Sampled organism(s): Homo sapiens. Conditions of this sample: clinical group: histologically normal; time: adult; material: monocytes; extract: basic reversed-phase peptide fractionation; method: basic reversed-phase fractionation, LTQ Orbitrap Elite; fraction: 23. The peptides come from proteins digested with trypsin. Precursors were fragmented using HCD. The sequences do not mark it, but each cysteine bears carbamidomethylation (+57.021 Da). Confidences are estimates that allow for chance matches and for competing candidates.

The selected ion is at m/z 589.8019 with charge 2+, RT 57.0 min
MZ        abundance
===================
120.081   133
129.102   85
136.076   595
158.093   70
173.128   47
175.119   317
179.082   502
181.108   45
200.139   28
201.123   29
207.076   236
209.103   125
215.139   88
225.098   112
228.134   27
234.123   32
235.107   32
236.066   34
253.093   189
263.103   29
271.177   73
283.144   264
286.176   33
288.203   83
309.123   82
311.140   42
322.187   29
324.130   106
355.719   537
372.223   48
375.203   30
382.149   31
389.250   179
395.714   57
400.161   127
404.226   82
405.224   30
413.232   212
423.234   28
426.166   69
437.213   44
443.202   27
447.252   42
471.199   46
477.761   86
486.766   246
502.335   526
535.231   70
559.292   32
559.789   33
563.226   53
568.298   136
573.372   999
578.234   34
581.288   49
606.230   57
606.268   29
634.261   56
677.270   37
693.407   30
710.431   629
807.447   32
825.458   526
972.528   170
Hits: {"[Carbamyl]-YFDHALTLR": "99%"}
Mass error: +1.1 ppm | Share of listed intensity explained: 85% | Cleavages seen: 8 of 8 | From protein: Protein FAM91A1 (FAM91A1, Q658Y4) | Location: 438-446 | Species: Homo sapiens | Precursor neutral mass: 1177.589 Da | Residues whose order the peaks leave open: none
Identified fragments: 120.081 = imm(F); 136.076 = imm(Y); 158.093 = y1-NH3; 175.119 = y1; 179.082 = a1; 181.108 = internal HA-CO; 207.076 = b1; 209.103 = internal HA; 215.139 = internal LT; 225.098 = internal DH-CO; 235.107 = internal FD-CO; 253.093 = internal DH; 263.103 = internal FD; 271.177 = y2-NH3; 286.176 = internal ALT; 288.203 = y2; 322.187 = internal HAL; 324.130 = internal DHA; 355.719 = y6 2+; 372.223 = y3-NH3; 389.250 = y3; 400.161 = internal FDH; 404.226 = y7-H2O 2+; 413.232 = y7 2+; 423.234 = internal HALT; 437.213 = internal DHAL; 471.199 = internal FDHA; 477.761 = y8-H2O 2+; 486.766 = y8 2+; 502.335 = y4; 573.372 = y5; 578.234 = a4; 581.288 = p-NH3 2+; 606.230 = b4; 677.270 = b5; 693.407 = y6-NH3; 710.431 = y6; 807.447 = y7-H2O; 825.458 = y7; 972.528 = y8